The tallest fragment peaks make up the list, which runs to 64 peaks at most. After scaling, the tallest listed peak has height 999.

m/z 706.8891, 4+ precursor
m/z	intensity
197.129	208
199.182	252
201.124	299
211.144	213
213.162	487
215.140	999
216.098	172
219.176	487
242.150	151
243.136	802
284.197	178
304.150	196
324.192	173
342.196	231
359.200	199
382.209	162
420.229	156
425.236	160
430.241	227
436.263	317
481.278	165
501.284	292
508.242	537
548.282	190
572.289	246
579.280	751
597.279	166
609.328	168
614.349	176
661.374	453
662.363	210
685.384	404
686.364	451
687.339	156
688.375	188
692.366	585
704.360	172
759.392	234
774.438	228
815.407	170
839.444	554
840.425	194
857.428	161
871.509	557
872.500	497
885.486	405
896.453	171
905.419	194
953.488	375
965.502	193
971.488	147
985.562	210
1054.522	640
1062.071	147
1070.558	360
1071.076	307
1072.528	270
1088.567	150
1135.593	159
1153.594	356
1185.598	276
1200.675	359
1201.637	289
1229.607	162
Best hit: IVAAGC(cam)IPLTLGGDHTITYPILQAMAK
Posterior probability: 90%
Mods: carbamidomethylation on C6; Elemental formula: C127H210N32O36S2; Calculated mass: 2823.5027 Da; Precursor error: +8.7 ppm; Explained intensity: 19%; From protein: Guanidino acid hydrolase, mitochondrial (AGMAT, Q9BSE5); Residues: 148-174; Order taken from the database: I1-V2, A4-C6, P8-L9, T10-Y19, P20-I21, A24-K27
Peak annotations: y2-NH3 at 201.124; b2 at 213.162; b3 at 284.197; y4 at 420.229; y8++ at 436.263; y5 at 548.282; b6 at 572.289; y6 at 661.374; y8 at 871.509; y18++ at 965.502; y20-NH3++ at 1062.071; y20++ at 1070.558

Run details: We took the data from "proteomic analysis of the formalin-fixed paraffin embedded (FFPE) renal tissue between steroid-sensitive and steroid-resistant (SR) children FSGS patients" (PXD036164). The analysed material came from Homo sapiens. The sample: material: kidney biopsy, formalin-fixed paraffin-embedded; clinical group: focal segmental glomerulosclerosis (children). Proteolysis was carried out with trypsin. Acquired on Q Exactive HF with HCD.